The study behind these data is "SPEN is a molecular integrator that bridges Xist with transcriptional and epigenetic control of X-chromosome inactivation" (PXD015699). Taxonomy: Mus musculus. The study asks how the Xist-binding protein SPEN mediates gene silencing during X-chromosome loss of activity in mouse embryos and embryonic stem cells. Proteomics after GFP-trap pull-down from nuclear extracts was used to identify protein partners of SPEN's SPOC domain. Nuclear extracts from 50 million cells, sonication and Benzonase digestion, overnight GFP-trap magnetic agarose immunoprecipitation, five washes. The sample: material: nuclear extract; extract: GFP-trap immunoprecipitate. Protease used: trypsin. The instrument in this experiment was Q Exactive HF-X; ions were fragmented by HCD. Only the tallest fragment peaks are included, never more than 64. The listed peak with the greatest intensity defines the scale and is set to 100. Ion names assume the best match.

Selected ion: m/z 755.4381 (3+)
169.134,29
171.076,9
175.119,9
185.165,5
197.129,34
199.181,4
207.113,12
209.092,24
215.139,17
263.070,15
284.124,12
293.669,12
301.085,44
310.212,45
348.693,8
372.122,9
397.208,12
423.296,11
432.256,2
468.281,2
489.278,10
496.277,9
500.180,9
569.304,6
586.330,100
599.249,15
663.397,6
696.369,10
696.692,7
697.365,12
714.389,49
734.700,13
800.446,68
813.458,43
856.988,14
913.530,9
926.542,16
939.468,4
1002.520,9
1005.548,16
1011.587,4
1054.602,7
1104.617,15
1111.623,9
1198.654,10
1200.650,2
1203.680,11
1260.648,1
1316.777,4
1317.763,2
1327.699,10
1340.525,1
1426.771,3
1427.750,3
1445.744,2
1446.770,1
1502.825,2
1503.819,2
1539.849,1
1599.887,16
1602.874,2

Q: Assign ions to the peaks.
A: 215.139: a2+, 284.124: internal-PGE, 310.212: internal-PVL, 397.208: internal-LPGE, 423.296: internal-PVLL, 496.277: internal-PGEIV, 663.397: y5+, 800.446: y14++, 856.988: y15++, 913.530: y16++, 1005.548: y8+, 1011.587: y18++, 1104.617: y9+, 1203.680: y10+, 1316.777: y11+, 1599.887: y14+

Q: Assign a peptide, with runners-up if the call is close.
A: LEPVLLPGEIVVNEVNFVRK (0.99)